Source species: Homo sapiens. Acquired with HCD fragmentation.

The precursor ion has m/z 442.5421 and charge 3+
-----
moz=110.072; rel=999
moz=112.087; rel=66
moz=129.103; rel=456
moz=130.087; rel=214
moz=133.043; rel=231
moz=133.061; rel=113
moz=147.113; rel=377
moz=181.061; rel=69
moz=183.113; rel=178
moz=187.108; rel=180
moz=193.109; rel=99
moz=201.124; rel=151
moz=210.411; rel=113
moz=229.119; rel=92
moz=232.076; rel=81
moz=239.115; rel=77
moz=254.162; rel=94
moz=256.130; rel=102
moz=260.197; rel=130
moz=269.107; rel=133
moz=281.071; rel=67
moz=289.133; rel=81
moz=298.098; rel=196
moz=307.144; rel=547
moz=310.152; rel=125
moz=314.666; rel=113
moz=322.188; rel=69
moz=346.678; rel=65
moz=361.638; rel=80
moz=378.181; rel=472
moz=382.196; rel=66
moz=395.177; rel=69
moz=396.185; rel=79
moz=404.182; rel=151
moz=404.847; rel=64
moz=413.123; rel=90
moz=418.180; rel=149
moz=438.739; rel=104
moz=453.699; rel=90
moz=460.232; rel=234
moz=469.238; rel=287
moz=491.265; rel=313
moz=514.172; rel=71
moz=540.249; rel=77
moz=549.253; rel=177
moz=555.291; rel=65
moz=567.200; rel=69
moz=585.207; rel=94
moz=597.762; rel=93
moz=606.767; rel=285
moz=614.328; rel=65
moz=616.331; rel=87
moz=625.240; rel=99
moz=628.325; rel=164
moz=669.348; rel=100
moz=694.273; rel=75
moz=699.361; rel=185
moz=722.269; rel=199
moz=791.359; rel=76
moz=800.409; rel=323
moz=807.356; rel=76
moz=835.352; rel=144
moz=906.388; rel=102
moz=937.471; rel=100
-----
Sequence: LDC(+57.02)HTAHIAC(+57.02)K - possible, 50%; IDC(+57.02)HTAHIAC(+57.02)K - possible, 50%
The sequence fits with Ile and with Leu.
Measured neutral mass: 1324.604 Da
Assigned peaks for the first candidate:
- y1, 147.113
- y2, 307.144
- y3, 378.181
- y4, 491.265
- y5, 628.325
- y5++, 314.666
- y6, 699.361
- y7, 800.409
- y8, 937.471
- y8++, 469.238
- y9++, 549.253
- y10++, 606.767
- y10+++, 404.847
- b2, 229.119
- b7, 835.352
- b7++, 418.180
- y1-H2O, 129.103
- y1-NH3, 130.087
- y2-H2O, 289.133
- y8-H2O++, 460.232
- y9-H2O++, 540.249
- y10-H2O++, 597.762
- a2, 201.124
- a7, 807.356
- int AC(+57.02), 232.076
- int HT, 239.115
- int C(+57.02)H, 298.098
- int HTA, 310.152
- int AHI, 322.188
- int DC(+57.02)H, 413.123
- int DC(+57.02)HT, 514.172
- imm. H, 110.072
- imm. C(cam), 133.043